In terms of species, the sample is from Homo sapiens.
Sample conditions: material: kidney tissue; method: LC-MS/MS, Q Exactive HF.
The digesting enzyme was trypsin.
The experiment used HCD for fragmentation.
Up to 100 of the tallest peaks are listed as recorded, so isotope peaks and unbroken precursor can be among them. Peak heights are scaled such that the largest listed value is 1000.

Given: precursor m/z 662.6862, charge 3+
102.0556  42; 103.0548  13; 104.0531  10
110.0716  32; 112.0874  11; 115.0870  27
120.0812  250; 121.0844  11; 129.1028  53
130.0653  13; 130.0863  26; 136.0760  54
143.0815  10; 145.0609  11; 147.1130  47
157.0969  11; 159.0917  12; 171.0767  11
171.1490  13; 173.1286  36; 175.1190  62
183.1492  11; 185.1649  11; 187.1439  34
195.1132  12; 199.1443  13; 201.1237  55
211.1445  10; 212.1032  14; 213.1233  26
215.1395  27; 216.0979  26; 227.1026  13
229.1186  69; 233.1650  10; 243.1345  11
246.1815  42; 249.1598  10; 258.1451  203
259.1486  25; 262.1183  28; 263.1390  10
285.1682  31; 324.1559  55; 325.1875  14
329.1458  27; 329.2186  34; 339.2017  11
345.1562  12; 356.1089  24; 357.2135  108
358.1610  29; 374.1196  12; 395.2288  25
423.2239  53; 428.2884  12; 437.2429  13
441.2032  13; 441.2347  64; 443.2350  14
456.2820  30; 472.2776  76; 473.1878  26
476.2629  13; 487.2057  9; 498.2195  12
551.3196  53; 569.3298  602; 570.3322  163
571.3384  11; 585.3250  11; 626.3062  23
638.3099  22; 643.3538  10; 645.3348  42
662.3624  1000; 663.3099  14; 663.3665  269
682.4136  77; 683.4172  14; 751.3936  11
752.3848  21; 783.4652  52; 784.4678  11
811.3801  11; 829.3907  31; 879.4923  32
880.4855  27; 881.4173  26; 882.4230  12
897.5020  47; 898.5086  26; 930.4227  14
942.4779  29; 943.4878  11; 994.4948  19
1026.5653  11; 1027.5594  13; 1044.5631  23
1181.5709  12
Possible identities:
1. SGLVVEEDLFNTLPPEVK, 99%
PTMs: none; Protein: Volume-regulated anion channel subunit LRRC8A (LRRC8A, Q8IWT6); Species: Homo sapiens
Interpreted peaks: y5 569.3298, F immonium 120.0812, b3 258.1451, y5 isotope 570.3322, b4 357.2135, y6 682.4136, y4 472.2776, internal VE 229.1186, internal PPE 324.1559, internal VE-CO 201.1237, y1-H2O 129.1028, internal PPEV 423.2239, y5-H2O 551.3196, y7 783.4652, y1 147.1130, y8 897.5020, y2 246.1815, E immonium 102.0556, internal TL-CO 187.1439, a4 329.2186, y8-H2O 879.4923, b8 829.3907, y5 2+ 285.1682, b5 456.2820, internal VEE 358.1610, b9 942.4779, internal FN 262.1183, internal TL 215.1395, y1-NH3 130.0863, internal VEED 473.1878, internal NT 216.0979, y8 isotope 898.5086, b3 isotope 259.1486, internal EED-H2O 356.1089, y6 isotope 683.4172, internal VV 199.1443, internal VV-CO 171.1490, internal LPPE 437.2429, y9-H2O isotope 1027.5594, internal PE 227.1026, internal PP 195.1132, internal EED 374.1196, a5 428.2884, y9-H2O 1026.5653, y5 2nd isotope 571.3384, b2 145.0609, b6 585.3250, b8-H2O 811.3801, b4-H2O 339.2017, internal LP-CO 183.1492, b9 isotope 943.4878, F immonium isotope 121.0844, y7 isotope 784.4678, internal LP 211.1445, internal EEDL 487.2057